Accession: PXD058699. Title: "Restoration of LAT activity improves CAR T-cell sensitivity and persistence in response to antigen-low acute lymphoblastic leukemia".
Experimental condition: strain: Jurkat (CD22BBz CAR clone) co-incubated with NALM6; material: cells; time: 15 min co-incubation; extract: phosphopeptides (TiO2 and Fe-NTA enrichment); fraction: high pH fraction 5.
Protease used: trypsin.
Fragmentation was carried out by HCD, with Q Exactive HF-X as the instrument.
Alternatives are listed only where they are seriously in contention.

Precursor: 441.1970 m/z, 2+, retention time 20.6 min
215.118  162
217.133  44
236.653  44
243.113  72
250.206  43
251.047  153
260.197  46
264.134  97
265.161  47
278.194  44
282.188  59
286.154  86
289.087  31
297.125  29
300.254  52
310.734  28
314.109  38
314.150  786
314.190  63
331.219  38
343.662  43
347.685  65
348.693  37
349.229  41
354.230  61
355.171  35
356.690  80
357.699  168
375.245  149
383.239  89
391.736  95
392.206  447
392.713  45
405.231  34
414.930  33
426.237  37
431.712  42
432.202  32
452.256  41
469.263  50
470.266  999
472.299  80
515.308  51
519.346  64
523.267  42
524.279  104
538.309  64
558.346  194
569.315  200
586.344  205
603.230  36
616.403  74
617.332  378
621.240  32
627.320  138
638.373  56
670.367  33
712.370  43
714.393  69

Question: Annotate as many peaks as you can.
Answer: y2 (282.188) | y3 (383.239) | y4 (470.266) | y5 (617.332) | y6 (714.393) | y6++ (357.699) | y2-NH3 (265.161) | y4-H2O (452.256) | y6-H2O++ (348.693) | b3-H3PO4 (314.150) | precursor-H3PO4++ (392.206)

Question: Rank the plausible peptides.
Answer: S(ph)PFSTTR(+6), 99%

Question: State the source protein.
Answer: E3 ubiquitin-protein ligase Praja-1 (PJA1, Q8NG27), residues 70 to 76.

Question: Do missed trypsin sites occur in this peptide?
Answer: No.

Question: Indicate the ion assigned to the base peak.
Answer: m/z 470.266 corresponds to y4, i.e. the last 4 residues (STTR), charge 1+.

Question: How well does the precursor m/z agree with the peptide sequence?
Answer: The error is +0.8 ppm, given a calculated m/z of 441.1966.